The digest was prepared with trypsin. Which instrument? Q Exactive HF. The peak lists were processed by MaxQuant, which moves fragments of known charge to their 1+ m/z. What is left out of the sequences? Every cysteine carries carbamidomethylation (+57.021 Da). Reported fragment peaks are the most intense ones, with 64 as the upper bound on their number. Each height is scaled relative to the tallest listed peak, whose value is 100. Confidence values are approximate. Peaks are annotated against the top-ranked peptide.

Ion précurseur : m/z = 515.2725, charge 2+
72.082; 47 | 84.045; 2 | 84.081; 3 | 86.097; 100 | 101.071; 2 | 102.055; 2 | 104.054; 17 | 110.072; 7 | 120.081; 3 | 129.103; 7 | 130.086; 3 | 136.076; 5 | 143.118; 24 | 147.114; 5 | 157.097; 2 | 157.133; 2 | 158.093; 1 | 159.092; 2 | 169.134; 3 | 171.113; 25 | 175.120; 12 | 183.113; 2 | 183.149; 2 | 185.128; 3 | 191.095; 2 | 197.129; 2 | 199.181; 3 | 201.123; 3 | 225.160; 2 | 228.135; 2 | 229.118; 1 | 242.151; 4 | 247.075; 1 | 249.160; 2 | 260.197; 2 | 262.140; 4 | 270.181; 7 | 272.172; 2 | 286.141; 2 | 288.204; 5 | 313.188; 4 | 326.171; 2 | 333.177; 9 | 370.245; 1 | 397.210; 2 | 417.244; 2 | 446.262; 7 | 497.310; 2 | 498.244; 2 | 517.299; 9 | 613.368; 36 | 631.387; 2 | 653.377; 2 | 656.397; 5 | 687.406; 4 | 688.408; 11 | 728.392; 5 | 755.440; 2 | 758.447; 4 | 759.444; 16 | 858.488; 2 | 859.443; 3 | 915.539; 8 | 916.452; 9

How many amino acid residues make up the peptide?
It has 9 residues.

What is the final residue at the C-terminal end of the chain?
Arginine [R].

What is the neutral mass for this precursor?
1028.530 Da; that is (m/z − 1.00728) times 2.

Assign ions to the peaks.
[(175.12, "y1 +R"), (288.20, "y2 +L"), (417.24, "y3 +E"), (613.37, "y5 +PV"), (728.39, "y6 +D"), (859.44, "y7 +M"), (916.45, "y8 +G"), (171.11, "b2 +LG"), (158.09, "y1-NH3"), (143.12, "a2"), (169.13, "int(PV-CO)"), (197.13, "int(PV)"), (201.12, "int(VE-CO)"), (229.12, "int(VE)"), (247.08, "int(MD)"), (326.17, "int(PVE)"), (72.08, "V immonium"), (84.05, "E-H2O immonium"), (86.10, "L/I immonium"), (102.06, "E immonium"), (104.05, "M immonium")]

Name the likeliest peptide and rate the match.
- LGMDPVELR, probability 99%

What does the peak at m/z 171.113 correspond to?
m/z 171.113 is identified as b2, representing the first 2 residues (LG), charge 1+.

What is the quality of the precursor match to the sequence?
Referenced to the computed m/z of 515.2735, the error is -2.0 ppm.